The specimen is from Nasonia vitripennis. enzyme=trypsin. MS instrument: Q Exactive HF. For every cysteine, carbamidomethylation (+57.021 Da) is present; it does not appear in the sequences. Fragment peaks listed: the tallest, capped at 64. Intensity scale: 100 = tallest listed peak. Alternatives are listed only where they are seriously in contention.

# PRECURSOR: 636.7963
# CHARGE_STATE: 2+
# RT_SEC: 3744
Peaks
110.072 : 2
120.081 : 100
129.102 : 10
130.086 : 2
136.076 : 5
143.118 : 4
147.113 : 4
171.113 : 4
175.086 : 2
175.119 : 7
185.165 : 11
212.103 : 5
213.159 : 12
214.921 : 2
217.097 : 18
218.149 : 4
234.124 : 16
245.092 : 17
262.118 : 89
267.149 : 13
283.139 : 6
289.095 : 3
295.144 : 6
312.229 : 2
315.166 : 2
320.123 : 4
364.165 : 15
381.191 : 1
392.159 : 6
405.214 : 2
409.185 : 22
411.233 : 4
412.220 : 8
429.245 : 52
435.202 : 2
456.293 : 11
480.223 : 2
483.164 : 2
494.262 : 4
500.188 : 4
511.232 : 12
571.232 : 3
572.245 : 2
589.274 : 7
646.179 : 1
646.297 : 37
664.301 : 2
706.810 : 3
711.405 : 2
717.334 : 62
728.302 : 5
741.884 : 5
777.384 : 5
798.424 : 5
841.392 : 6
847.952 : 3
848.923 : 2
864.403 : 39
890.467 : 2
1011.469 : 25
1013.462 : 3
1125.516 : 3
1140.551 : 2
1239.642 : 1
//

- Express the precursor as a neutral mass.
  1271.578 Da, from (m/z − 1.00728) × 2.

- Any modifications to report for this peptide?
  No, there is none to report.

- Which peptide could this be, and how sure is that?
  FNFFAGCPNAK
How sure: 99%

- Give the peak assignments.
  120.08 Imm-F; 262.12 b2; 717.33 y7; 429.25 y4; 864.40 y8; 646.30 y6; 1011.47 y9; 409.19 b3; 245.09 b2-NH3; 234.12 a2; 129.10 y1-H2O; 412.22 y4-NH3; 589.27 y5; 295.14 y5++; 283.14 int(PNA); 392.16 b3-NH3; 212.10 int(PN); 147.11 y1; 411.23 y4-H2O; 218.15 y2; 289.10 int(AGC); 1125.52 y10; 480.22 int(NFFA); 572.25 y5-NH3; 315.17 y3-NH3; 130.09 y1-NH3; 381.19 a3

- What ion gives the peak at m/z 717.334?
  m/z 717.334 is assigned as y7, that is, the last 7 residues (AGCPNAK), charge 1+.

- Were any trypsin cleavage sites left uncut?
  Missed cleavages: none.

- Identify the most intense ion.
  m/z 120.081: Imm-F, the immonium ion of phenylalanine.

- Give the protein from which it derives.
  T-complex protein 1 subunit eta (A0A7M6UCQ1), residues 357 to 367.